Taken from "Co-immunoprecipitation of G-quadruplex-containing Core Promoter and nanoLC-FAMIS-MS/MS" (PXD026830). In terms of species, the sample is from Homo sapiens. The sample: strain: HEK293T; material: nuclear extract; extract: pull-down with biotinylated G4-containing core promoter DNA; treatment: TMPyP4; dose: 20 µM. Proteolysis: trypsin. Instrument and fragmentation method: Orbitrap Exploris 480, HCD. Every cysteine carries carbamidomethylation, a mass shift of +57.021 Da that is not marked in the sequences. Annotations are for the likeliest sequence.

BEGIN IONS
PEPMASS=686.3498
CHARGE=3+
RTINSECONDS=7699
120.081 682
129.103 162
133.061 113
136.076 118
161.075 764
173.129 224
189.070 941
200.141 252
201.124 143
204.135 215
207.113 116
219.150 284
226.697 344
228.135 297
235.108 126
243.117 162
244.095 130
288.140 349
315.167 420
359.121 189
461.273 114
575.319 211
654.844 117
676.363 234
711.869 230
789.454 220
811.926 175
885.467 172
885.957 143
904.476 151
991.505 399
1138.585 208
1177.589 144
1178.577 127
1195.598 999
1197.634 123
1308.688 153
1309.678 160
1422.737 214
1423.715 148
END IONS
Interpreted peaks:
204.14	y2
461.27	y4
575.32	y5
676.36	y6
789.45	y7
904.48	y8
991.51	y9
1138.59	y10
1195.60	y11
1308.69	y12
654.84	y12^2+
1422.74	y13
711.87	y13^2+
811.93	y15^2+
885.47	y16^2+
189.07	b2
288.14	b3
129.10	y1-18
315.17	y3-18
1177.59	y11-18
1178.58	y11-17
161.08	a2
173.13	int(SI-28)
200.14	int(IN-28)
201.12	int(SI)
207.11	int(FS-28)
228.14	int(IN)
235.11	int(FS)
120.08	immonium F
Assignment: GMVFSINLGFSDLTNKEGK
Posterior probability: 99%
Other contenders: n/a
Chemical formula: C91H145N23O29S
Calculated monoisotopic mass: 2056.0299 Da
Mass error: -1.1 ppm
Share of listed intensity explained: 82%
Bond coverage: 14 of 18
Source protein: FACT complex subunit SPT16 (SUPT16H, Q9Y5B9)
Location: 374-392
Neutral mass: 2056.028 Da
Residues the ladder does not order: G1-M2, S5-I6, K16-E17, G18-K19